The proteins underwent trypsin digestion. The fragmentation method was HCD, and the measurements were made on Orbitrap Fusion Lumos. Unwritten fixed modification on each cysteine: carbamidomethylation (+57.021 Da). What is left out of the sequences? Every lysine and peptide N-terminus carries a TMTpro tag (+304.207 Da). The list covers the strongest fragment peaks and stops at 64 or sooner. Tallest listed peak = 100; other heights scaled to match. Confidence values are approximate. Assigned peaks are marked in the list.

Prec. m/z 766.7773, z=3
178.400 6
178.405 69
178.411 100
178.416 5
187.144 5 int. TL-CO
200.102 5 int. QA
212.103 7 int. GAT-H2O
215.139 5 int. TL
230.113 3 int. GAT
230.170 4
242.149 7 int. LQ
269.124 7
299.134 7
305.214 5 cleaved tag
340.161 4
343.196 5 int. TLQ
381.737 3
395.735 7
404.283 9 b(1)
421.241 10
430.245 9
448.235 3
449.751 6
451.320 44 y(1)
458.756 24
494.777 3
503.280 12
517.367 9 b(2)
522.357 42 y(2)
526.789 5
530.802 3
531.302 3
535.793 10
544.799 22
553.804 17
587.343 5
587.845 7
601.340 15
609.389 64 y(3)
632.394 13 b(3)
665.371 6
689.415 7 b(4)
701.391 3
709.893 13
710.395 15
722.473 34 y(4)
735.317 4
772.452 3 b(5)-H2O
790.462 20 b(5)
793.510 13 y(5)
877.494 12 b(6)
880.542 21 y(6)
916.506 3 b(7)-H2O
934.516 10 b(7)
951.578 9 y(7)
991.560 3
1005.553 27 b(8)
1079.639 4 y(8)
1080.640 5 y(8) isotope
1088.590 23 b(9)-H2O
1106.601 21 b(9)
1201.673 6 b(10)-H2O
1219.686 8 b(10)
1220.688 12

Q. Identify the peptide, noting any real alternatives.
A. VIDGTSGATLQASALSAK
Confidence: confident, 99%
Runners-up: none